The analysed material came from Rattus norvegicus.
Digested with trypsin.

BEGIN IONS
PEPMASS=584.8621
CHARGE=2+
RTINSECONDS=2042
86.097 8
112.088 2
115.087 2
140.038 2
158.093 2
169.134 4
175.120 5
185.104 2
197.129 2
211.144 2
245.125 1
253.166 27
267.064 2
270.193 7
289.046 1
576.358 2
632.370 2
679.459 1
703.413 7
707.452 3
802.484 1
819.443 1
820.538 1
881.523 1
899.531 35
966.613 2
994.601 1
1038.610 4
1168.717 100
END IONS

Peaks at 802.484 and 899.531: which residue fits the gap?
The gap is 97.047, which matches proline (P), residue mass 97.053.

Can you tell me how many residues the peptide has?
Its length is 11 residues.

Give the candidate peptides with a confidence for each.
LRPVAGLLSSR 0.99

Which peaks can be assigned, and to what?
86.097 is immonium L/I | 112.088 is immonium R-NH3 | 158.093 is y(1)-NH3 | 169.134 is internal PV-CO | 175.120 is y(1) | 197.129 is internal PV | 245.125 is y(2)-NH3 | 253.166 is b(2)-NH3 | 270.193 is b(2) | 576.358 is prec-NH3 2+ | 632.370 is y(6) | 679.459 is a(7) | 703.413 is y(7) | 707.452 is b(7) | 802.484 is y(8) | 820.538 is b(8) | 881.523 is y(9)-H2O | 899.531 is y(9) | 966.613 is a(10) | 994.601 is b(10) | 1038.610 is y(10)-NH3 | 1168.717 is prec